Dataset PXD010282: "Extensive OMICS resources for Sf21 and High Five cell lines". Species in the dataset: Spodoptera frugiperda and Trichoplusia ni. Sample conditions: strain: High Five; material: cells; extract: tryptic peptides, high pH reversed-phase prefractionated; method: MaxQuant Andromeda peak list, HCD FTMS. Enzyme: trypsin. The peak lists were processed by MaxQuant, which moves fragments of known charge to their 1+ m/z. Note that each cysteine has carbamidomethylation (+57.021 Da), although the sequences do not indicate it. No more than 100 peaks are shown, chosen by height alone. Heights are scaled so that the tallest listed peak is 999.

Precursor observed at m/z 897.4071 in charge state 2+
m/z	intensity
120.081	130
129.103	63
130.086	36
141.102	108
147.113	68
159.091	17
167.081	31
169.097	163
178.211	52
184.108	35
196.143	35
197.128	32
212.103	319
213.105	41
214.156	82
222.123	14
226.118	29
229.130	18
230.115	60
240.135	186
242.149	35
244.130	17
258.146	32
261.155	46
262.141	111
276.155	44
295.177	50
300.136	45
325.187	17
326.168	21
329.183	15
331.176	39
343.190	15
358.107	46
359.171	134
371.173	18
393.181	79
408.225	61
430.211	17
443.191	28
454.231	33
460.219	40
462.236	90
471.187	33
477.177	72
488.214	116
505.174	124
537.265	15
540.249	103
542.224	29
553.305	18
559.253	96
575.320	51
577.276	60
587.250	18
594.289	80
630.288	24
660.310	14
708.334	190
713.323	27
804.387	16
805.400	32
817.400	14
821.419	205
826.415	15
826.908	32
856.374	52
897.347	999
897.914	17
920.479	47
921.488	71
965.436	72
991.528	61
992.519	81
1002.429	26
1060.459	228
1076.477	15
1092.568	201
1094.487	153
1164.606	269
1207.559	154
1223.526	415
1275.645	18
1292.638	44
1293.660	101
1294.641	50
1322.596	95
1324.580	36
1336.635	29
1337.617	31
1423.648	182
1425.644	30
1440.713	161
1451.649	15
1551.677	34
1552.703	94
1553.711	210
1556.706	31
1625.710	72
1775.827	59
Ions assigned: y1+ at 147.113 | y2+ at 276.155 | y3+ at 462.236 | y4+ at 575.320 | y6+ at 805.400 | y7+ at 965.436 | y8+ at 1094.487 | y9+ at 1207.559 | y10+ at 1336.635 | y11+ at 1423.648 | y13+ at 1625.710 | b2+ at 169.097 | b3+ at 240.135 | b4+ at 371.173 | b6+ at 587.250 | y1-H2O+ at 129.103 | y1-NH3+ at 130.086 | y2-H2O+ at 258.146 | y8-H2O+ at 1076.477 | b3-H2O+ at 222.123 | a2+ at 141.102 | a6+ at 559.253 | internal PAM at 300.136 | immonium W at 159.091
Best hit: APAMSEIECTELWEK
Conf.: 0.99
Modifications: only the fixed ones
Calculated mass: 1792.8012 Da
Mass error: -0.9 ppm
Share of listed intensity explained: 22%
Cleavages seen: 12 of 14
Protein match: Ankyrin repeat and LEM domain-containing protein 2-like (LOC113499885, A0A7E5W6Y9)
Species: Trichoplusia ni
Residues the ladder does not order: A1-P2, T10-E11